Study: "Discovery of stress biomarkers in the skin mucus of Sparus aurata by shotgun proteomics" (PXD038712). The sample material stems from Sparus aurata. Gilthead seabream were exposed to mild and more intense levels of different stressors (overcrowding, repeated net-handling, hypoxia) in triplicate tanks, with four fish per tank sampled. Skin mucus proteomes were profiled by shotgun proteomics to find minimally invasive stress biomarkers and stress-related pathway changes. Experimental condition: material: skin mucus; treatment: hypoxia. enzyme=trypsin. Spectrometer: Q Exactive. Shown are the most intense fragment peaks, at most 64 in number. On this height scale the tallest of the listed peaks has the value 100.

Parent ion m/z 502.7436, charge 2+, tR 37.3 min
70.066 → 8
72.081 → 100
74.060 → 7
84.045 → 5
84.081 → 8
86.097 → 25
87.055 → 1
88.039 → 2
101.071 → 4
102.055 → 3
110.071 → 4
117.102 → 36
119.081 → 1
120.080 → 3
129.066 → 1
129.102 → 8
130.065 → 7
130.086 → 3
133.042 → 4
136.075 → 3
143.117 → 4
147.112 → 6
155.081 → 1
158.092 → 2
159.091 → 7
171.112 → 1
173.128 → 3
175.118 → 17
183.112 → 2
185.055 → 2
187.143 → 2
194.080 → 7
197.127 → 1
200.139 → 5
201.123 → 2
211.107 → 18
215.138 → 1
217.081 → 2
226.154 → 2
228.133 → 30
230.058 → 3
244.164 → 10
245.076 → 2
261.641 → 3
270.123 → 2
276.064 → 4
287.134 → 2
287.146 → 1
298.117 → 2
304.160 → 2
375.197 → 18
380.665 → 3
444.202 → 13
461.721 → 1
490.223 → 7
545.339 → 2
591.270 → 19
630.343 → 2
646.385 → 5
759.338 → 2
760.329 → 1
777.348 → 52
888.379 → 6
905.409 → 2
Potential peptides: {"VQWTDAER": 0.99}
Mods: none
Molecular formula: C43H65N13O15
Calculated monoisotopic mass: 1003.4723 Da
Error: +0.3 ppm
Explained intensity: 64%
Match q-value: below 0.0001
Source protein: Ba1 globin, like (HBE1, A0A671UR14)
Protein positions: 26-33
What each peak is: 72.081 Imm-V, 777.348 y6, 228.133 b2, 591.270 y5, 375.197 y3, 211.107 b2-NH3, 175.118 y1, 444.202 y7-H2O^2, 490.223 y4, 159.091 Imm-W, 74.060 Imm-T, 888.379 y7-NH3, 84.045 Imm-E-H2O, 200.139 a2, 101.071 Imm-Q, 102.055 Imm-E, 380.665 y6-NH3^2, 759.338 y6-H2O, 158.092 y1-NH3, 905.409 y7, 88.039 Imm-D, 287.134 y2-NH3, 304.160 y2, 217.081 internal TD, 760.329 y6-NH3